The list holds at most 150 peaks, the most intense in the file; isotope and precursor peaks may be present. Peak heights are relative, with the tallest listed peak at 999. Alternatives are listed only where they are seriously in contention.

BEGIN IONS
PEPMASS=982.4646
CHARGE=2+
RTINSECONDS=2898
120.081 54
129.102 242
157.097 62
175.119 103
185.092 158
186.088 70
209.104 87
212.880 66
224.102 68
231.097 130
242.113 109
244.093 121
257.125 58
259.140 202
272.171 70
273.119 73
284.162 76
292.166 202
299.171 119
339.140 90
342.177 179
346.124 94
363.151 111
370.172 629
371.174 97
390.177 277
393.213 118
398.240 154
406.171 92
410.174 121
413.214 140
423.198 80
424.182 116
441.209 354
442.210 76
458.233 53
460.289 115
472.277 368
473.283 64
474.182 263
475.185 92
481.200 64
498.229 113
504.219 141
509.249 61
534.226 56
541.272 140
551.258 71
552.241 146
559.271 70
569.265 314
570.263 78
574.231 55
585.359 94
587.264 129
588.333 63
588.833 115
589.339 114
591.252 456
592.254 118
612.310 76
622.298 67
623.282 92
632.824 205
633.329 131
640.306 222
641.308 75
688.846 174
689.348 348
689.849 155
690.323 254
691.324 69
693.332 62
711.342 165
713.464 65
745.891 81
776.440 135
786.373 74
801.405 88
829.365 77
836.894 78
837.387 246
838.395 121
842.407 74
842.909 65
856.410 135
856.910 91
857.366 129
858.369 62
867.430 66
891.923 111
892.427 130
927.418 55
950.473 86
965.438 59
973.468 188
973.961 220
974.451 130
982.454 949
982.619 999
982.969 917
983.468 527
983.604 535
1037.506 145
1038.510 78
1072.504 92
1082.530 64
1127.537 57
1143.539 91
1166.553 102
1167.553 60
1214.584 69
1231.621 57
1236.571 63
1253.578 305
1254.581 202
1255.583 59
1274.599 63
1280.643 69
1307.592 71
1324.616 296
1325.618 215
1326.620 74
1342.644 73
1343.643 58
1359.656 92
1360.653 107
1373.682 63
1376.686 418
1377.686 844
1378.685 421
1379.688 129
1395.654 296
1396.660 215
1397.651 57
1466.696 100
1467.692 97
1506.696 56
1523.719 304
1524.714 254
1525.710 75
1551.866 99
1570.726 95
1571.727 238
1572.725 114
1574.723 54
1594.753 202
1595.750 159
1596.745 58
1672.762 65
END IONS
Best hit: PSGQAGAAASESLFVSNHAY 99%
PTMs: none | Calculated monoisotopic mass: 1962.9072 Da | Mass error: +3.8 ppm | Matched intensity: 47% | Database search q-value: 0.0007 | From protein: Fructose-bisphosphate aldolase A (ALDOA, P04075) | Location: 345-364 | Taxon: Homo sapiens
Annotated peaks: 120.081 [imm F], 157.097 [a2], 185.092 [b2], 186.088 [int(GQ)], 209.104 [int(HA)], 224.102 [b3-H2O], 242.113 [b3], 257.125 [int(GQA)], 273.119 [int(SGQ)], 339.140 [int(SNH)], 342.177 [a4], 370.172 [b4], 371.174 [b4 isotope], 390.177 [y3], 413.214 [a5], 423.198 [b5-H2O], 424.182 [b5-NH3], 441.209 [b5], 442.210 [b5 isotope], 481.200 [b6-NH3], 498.229 [b6], 504.219 [y4], 541.272 [a7], 551.258 [b7-H2O], 552.241 [b7-NH3], 569.265 [b7], 570.263 [b7 isotope], 574.231 [y5-NH3], 591.252 [y5], 592.254 [y5 isotope], 612.310 [a8], 622.298 [b8-H2O], 623.282 [b8-NH3], 640.306 [b8], 641.308 [b8 isotope], 690.323 [y6], 691.324 [y6 isotope], 693.332 [b9-H2O], 711.342 [b9], 837.387 [y7], 838.395 [y7 isotope], 856.410 [b18^2+], 856.910 [b18^2+ isotope], 891.923 [b19^2+], 892.427 [b19^2+ isotope], 927.418 [b11], 950.473 [y8], 982.454 [parent^2+], 1037.506 [y9], 1038.510 [y9 isotope], 1127.537 [b13], 1166.553 [y10], 1167.553 [y10 isotope], 1253.578 [y11], 1254.581 [y11 isotope], 1255.583 [y11 2nd isotope], 1274.599 [b14], 1307.592 [y12-NH3], 1324.616 [y12], 1325.618 [y12 isotope], 1326.620 [y12 2nd isotope], 1373.682 [b15], 1395.654 [y13], 1396.660 [y13 isotope], 1466.696 [y14], 1467.692 [y14 isotope], 1506.696 [y15-NH3], 1523.719 [y15], 1524.714 [y15 isotope], 1525.710 [y15 2nd isotope], 1594.753 [y16], 1595.750 [y16 isotope], 1596.745 [y16 2nd isotope]

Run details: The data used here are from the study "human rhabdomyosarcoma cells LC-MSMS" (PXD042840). This sample is of Homo sapiens origin. Sample conditions: strain: RD cell line; EV-A71 strain H; material: cells; medium: DMEM with 2% FBS; treatment: EV-A71 infection + vehicle (PBS); dose: MOI 0.01; time: 24 h. The proteins underwent trypsin digestion. Mass spectrometer: Q Exactive HF. Fragmentation method: HCD.